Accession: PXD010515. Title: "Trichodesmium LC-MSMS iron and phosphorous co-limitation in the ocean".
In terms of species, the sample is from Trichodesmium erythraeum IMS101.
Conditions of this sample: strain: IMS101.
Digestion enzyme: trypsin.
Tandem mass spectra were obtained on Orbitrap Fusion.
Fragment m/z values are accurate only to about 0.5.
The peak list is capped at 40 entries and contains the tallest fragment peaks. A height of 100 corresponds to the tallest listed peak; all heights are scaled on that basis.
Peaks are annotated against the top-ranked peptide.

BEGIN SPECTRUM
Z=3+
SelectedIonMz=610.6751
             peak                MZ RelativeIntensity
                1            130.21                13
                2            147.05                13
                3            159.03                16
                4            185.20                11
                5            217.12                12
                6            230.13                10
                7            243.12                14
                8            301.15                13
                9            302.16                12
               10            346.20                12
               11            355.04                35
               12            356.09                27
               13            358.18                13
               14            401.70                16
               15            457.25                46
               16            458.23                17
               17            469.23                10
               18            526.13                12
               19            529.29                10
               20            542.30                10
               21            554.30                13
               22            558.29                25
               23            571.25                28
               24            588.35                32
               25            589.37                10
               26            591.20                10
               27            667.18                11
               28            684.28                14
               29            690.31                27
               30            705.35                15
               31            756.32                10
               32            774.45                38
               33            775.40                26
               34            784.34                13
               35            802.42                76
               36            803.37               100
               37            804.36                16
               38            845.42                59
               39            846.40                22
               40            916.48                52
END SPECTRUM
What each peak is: y7 (845.42), y6 (774.45), y5 (588.35), b5 (571.25), y7 M+1 (846.40), imm W (159.03), b6 (684.28), y1 (147.05), b5-NH3 (554.30), y4-H2O (469.23), y5 M+1 (589.37)
Leading candidate: SQNQLLSTIAWTQLVK
Confidence in the match: very likely
Modifications: none
Formula: C82H136N22O25
Monoisotopic mass: 1829.0047 Da
Backbone bonds with an ion: 6 of 15
Source protein: Glycerol kinase (glpK, Q10Y19)
Residues: 284-299
Organism: Trichodesmium erythraeum